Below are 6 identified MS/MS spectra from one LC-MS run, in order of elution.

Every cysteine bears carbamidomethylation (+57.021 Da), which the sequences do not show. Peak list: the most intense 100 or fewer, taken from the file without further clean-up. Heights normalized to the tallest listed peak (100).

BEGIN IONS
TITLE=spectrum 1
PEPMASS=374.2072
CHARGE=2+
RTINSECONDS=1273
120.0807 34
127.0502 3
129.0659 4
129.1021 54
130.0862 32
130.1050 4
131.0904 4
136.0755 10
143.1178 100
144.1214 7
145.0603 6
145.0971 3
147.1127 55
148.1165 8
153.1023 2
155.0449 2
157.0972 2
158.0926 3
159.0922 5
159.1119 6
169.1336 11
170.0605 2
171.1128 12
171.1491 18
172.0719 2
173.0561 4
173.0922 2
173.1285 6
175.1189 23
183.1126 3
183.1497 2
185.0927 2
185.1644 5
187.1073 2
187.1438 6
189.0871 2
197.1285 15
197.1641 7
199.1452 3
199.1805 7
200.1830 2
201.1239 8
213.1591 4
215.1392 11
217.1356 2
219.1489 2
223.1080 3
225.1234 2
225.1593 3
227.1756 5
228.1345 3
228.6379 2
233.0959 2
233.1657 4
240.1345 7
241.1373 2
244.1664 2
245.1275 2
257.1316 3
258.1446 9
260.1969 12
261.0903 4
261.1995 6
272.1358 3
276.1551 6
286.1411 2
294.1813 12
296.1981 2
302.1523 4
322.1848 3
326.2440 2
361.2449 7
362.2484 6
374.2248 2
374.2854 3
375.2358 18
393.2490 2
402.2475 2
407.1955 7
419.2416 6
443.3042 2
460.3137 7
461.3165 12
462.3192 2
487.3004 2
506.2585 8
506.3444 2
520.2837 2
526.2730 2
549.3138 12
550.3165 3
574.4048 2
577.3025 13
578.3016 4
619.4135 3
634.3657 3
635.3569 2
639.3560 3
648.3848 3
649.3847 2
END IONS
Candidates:
1. GIGLMEK | 0.90
PTMs: none; Calculated monoisotopic mass: 746.3997 Da; Mass error: +0.2 ppm; Bond coverage: 5 of 6; Order taken from the database: G1-I2
Annotation: 129.1021 y1-H2O | 130.0862 y1-NH3 | 130.1050 y1-H2O isotope | 131.0904 y1-NH3 isotope | 143.1178 a2 | 144.1214 a2 isotope | 147.1127 y1 | 148.1165 y1 isotope | 153.1023 b2-H2O | 171.1128 b2 | 228.1345 b3 | 258.1446 y2-H2O | 276.1551 y2 | 302.1523 internal GLM | 407.1955 y3 | 520.2837 y4 | 577.3025 y5 | 578.3016 y5 isotope

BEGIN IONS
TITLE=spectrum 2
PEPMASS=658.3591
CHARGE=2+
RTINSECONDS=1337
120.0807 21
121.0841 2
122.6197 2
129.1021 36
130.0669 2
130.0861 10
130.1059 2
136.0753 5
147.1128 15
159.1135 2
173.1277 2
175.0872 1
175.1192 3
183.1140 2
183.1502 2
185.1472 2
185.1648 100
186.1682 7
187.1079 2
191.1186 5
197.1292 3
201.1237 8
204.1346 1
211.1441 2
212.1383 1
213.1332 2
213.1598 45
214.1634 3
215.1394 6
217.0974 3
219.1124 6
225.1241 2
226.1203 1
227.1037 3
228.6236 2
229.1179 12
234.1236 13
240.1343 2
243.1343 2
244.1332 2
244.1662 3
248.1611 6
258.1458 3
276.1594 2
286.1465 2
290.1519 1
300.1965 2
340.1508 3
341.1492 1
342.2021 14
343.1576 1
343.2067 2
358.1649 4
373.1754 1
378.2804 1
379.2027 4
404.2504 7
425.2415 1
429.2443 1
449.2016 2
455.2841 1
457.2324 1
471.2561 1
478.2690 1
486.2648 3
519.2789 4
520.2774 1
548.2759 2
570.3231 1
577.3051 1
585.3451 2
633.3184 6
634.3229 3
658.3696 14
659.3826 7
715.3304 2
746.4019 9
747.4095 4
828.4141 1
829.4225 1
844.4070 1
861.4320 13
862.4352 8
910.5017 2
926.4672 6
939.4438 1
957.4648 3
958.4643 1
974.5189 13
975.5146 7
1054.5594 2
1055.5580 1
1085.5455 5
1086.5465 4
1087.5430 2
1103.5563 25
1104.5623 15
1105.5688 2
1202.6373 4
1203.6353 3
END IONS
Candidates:
1. IVELDLNDKEK | 0.99
PTMs: none; Calculated monoisotopic mass: 1314.7031 Da; Mass error: +0.4 ppm; Bond coverage: 10 of 10; Order taken from the database: none
Annotation: 129.1021 y1-H2O | 130.0861 y1-NH3 | 130.1059 y1-H2O isotope | 147.1128 y1 | 185.1648 a2 | 186.1682 a2 isotope | 201.1237 internal VE-CO | 213.1598 b2 | 214.1634 b2 isotope | 215.1394 internal EL-CO | 225.1241 internal EL-H2O | 229.1179 internal VE | 243.1343 internal EL | 258.1458 y2-H2O | 276.1594 y2 | 342.2021 b3 | 343.2067 b3 isotope | 404.2504 y3 | 455.2841 b4 | 457.2324 internal VELD | 471.2561 internal LNDK | 519.2789 y4 | 520.2774 y4 isotope | 570.3231 b5 | 633.3184 y5 | 634.3229 y5 isotope | 746.4019 y6 | 747.4095 y6 isotope | 844.4070 y7-NH3 | 861.4320 y7 | 862.4352 y7 isotope | 974.5189 y8 | 975.5146 y8 isotope | 1085.5455 y9-H2O | 1086.5465 y9-H2O isotope | 1087.5430 y9-H2O 2nd isotope | 1103.5563 y9 | 1104.5623 y9 isotope | 1105.5688 y9 2nd isotope | 1202.6373 y10 | 1203.6353 y10 isotope

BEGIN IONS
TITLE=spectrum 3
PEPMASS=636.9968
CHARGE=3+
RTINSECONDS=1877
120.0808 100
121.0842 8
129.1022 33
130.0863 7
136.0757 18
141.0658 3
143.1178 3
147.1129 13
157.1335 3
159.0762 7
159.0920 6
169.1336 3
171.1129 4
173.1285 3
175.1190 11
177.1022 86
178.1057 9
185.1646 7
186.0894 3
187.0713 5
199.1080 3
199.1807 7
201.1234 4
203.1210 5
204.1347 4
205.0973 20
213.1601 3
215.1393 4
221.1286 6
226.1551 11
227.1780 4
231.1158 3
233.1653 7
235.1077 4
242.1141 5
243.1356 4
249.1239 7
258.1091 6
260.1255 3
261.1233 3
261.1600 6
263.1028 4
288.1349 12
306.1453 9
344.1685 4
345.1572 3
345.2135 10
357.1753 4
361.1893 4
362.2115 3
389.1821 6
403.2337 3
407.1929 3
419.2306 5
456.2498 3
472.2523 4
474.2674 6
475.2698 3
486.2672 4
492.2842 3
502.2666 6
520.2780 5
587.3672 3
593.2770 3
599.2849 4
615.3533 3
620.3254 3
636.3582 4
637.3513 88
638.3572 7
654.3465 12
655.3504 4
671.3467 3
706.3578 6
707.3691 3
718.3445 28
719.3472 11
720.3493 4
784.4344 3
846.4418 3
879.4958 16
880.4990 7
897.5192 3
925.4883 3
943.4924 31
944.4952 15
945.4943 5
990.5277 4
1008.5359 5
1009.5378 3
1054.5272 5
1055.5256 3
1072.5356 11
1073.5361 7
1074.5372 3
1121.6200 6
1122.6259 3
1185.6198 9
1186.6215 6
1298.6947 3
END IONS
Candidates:
1. GFTGTFLIEPKPM[Oxidation]EPTK | 0.99
PTMs: oxidation on M13; Calculated monoisotopic mass: 1907.9703 Da; Mass error: -0.9 ppm; Bond coverage: 10 of 16; Order taken from the database: G1-F2, G4-F6, P12-E14, P15-T16
Annotation: 120.0808 Imm-F | 121.0842 Imm-F isotope | 129.1022 y1-H2O | 130.0863 y1-NH3 | 141.0658 internal TG-H2O | 147.1129 y1 | 159.0762 internal TG | 171.1129 internal PT-CO | 177.1022 a2 | 178.1057 a2 isotope | 199.1080 internal PT | 199.1807 internal LI-CO | 205.0973 b2 | 215.1393 internal IE-CO | 221.1286 internal FT-CO | 226.1551 internal PK | 227.1780 internal LI | 233.1653 internal FL-CO | 242.1141 internal TGT-H2O | 243.1356 internal IE | 249.1239 internal FT | 260.1255 internal TGT | 261.1600 internal FL | 288.1349 b3-H2O | 306.1453 b3 | 345.1572 b4-H2O | 345.2135 y3 | 407.1929 internal FTGT | 419.2306 internal GTFL | 456.2498 y4-H2O | 472.2523 y8++ | 593.2770 b6-H2O | 599.2849 internal PKPM[Oxidation]E | 654.3465 y6-CH4SO | 655.3504 y6-CH4SO isotope | 706.3578 b7-H2O | 718.3445 y6 | 719.3472 y6 isotope | 720.3493 y6 2nd isotope | 846.4418 y7 | 879.4958 y8-CH4SO | 880.4990 y8-CH4SO isotope | 925.4883 y8-H2O | 943.4924 y8 | 944.4952 y8 isotope | 945.4943 y8 2nd isotope | 1008.5359 y9-CH4SO | 1009.5378 y9-CH4SO isotope | 1054.5272 y9-H2O | 1055.5256 y9-H2O isotope | 1072.5356 y9 | 1073.5361 y9 isotope | 1074.5372 y9 2nd isotope | 1121.6200 y10-CH4SO | 1122.6259 y10-CH4SO isotope | 1185.6198 y10 | 1186.6215 y10 isotope | 1298.6947 y11

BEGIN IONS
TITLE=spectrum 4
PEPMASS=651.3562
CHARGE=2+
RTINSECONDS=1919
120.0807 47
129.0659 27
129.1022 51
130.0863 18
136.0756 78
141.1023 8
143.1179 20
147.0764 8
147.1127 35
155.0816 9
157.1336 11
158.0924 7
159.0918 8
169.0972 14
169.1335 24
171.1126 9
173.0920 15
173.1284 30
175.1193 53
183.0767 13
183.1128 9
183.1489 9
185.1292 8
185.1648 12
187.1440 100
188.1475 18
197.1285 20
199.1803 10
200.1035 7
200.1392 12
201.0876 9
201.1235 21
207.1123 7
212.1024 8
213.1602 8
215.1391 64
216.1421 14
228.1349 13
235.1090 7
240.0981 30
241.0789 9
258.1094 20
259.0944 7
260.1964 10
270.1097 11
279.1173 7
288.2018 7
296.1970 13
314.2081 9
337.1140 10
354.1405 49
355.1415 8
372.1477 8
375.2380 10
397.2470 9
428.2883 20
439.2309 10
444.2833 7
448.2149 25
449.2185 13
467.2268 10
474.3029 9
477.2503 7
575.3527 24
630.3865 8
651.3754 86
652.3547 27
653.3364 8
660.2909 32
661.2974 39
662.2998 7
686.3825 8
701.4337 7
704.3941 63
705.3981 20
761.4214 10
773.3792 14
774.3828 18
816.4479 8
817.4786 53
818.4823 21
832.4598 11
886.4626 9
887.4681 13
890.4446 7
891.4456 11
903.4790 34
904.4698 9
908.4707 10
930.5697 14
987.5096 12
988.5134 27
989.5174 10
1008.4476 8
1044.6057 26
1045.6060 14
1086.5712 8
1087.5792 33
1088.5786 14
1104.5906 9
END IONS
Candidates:
1. EQNLIETVSLR | 0.99
PTMs: none; Calculated monoisotopic mass: 1300.6987 Da; Mass error: -0.6 ppm; Bond coverage: 9 of 10; Order taken from the database: E1-Q2
Annotation: 158.0924 y1-NH3 | 175.1193 y1 | 240.0981 b2-H2O | 241.0789 b2-NH3 | 258.1094 b2 | 288.2018 y2 | 354.1405 b3-H2O | 355.1415 b3-H2O isotope | 372.1477 b3 | 375.2380 y3 | 467.2268 b4-H2O | 474.3029 y4 | 575.3527 y5 | 686.3825 y6-H2O | 704.3941 y6 | 705.3981 y6 isotope | 817.4786 y7 | 818.4823 y7 isotope | 930.5697 y8 | 1044.6057 y9 | 1045.6060 y9 isotope

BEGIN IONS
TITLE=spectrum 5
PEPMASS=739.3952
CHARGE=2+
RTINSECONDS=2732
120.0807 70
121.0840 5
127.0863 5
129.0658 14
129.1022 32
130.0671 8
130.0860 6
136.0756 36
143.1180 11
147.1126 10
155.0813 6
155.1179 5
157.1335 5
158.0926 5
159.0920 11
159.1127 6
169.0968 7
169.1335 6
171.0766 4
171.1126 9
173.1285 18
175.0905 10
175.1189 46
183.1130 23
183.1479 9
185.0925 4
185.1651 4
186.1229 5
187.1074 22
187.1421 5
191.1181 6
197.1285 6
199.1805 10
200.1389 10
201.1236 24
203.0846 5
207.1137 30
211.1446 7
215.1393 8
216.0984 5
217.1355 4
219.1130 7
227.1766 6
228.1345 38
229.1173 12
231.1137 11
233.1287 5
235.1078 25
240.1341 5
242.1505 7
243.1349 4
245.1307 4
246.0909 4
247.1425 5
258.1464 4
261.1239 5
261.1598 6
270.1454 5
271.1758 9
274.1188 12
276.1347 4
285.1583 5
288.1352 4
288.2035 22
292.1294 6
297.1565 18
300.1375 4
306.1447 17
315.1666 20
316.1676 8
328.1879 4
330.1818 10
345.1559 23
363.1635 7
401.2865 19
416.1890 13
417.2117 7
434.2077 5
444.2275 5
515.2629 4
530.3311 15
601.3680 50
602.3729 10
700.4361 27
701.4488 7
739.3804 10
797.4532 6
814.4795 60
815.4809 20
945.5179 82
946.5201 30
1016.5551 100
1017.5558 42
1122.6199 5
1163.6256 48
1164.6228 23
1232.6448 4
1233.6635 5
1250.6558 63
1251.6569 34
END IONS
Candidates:
1. GAVSFAMNVAEILR | 0.99
PTMs: none; Calculated monoisotopic mass: 1476.7759 Da; Mass error: -0.0 ppm; Bond coverage: 12 of 13; Order taken from the database: G1-A2
Annotation: 120.0807 Imm-F | 121.0840 Imm-F isotope | 129.0658 b2 | 143.1180 internal AV-CO | 158.0926 y1-NH3 | 159.1127 internal VS-CO | 169.0968 internal VS-H2O | 171.1126 internal AV | 175.0905 internal AM-CO | 175.1189 y1 | 187.1074 internal VS | 191.1181 internal FA-CO | 199.1805 internal IL-CO | 200.1389 a3 | 203.0846 internal AM | 207.1137 internal SF-CO | 215.1393 internal EI-CO | 219.1130 internal FA | 227.1766 internal IL | 228.1345 b3 | 235.1078 internal SF | 240.1341 internal AVS-H2O | 243.1349 internal EI | 246.0909 internal MN | 258.1464 internal AVS | 271.1758 y2-NH3 | 285.1583 internal NVA | 288.1352 internal SFA-H2O | 288.2035 y2 | 297.1565 b4-H2O | 306.1447 internal SFA | 315.1666 b4 | 316.1676 b4 isotope | 401.2865 y3 | 444.2275 b5-H2O | 515.2629 b6-H2O | 530.3311 y4 | 601.3680 y5 | 602.3729 y5 isotope | 700.4361 y6 | 797.4532 y7-NH3 | 814.4795 y7 | 815.4809 y7 isotope | 945.5179 y8 | 946.5201 y8 isotope | 1016.5551 y9 | 1017.5558 y9 isotope | 1163.6256 y10 | 1164.6228 y10 isotope | 1232.6448 y11-H2O | 1250.6558 y11 | 1251.6569 y11 isotope

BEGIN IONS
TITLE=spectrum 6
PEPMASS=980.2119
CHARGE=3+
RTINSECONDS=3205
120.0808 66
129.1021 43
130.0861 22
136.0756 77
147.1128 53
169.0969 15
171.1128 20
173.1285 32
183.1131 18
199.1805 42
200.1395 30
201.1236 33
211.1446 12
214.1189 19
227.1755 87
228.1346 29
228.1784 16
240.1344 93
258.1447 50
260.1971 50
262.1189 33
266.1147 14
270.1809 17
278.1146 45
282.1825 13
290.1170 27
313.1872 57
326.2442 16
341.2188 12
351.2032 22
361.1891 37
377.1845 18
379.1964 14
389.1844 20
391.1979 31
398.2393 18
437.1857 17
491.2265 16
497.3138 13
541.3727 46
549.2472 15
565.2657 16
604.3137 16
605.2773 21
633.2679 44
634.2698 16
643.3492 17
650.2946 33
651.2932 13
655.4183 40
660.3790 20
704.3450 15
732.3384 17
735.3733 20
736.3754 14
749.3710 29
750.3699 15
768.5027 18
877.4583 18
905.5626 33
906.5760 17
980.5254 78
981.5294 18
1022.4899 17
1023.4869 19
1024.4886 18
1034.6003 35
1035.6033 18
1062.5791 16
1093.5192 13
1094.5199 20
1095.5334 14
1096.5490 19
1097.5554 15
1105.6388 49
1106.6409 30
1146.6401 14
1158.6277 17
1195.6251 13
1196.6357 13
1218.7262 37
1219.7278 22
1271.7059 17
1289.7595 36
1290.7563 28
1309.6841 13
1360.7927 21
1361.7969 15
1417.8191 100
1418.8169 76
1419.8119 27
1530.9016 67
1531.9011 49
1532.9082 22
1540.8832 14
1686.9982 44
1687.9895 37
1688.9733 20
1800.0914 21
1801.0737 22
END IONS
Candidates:
1. VTGMFNVYNILGVIGAALAEHINPAIIK | 0.99
PTMs: none; Calculated monoisotopic mass: 2937.6150 Da; Mass error: -0.4 ppm; Bond coverage: 21 of 27; Order taken from the database: V1-T2, F5-N6, Y8-I10, P24-I26
Annotation: 120.0808 Imm-F | 129.1021 y1-H2O | 130.0861 y1-NH3 | 136.0756 Imm-Y | 147.1128 y1 | 169.0969 internal PA | 171.1128 internal LG | 173.1285 a2 | 183.1131 b2-H2O | 199.1805 internal IL-CO | 200.1395 internal NI-CO | 201.1236 b2 | 214.1189 internal NV | 227.1755 internal IL | 228.1346 internal NI | 228.1784 internal IL isotope | 240.1344 b3-H2O | 258.1447 b3 | 260.1971 y2 | 262.1189 internal FN | 270.1809 internal LGV | 278.1146 internal YN | 282.1825 internal PAI | 290.1170 internal TGM | 313.1872 internal IGAA | 341.2188 internal NIL | 361.1891 a4 | 377.1845 internal NVY | 389.1844 b4 | 391.1979 internal YNI | 398.2393 internal NILG | 437.1857 internal TGMF | 491.2265 internal NVYN | 541.3727 y5 | 633.2679 b6-NH3 | 634.2698 b6-NH3 isotope | 650.2946 b6 | 651.2932 b6 isotope | 655.4183 y6 | 732.3384 b7-NH3 | 749.3710 b7 | 750.3699 b7 isotope | 768.5027 y7 | 905.5626 y8 | 1034.6003 y9 | 1035.6033 y9 isotope | 1105.6388 y10 | 1106.6409 y10 isotope | 1218.7262 y11 | 1219.7278 y11 isotope | 1289.7595 y12 | 1290.7563 y12 isotope | 1309.6841 b12 | 1360.7927 y13 | 1361.7969 y13 isotope | 1417.8191 y14 | 1418.8169 y14 isotope | 1419.8119 y14 2nd isotope | 1530.9016 y15 | 1531.9011 y15 isotope | 1532.9082 y15 2nd isotope | 1686.9982 y17 | 1687.9895 y17 isotope | 1800.0914 y18

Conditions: The protease here was trypsin. Peptides were fragmented with HCD and the spectra were recorded on Q Exactive HF.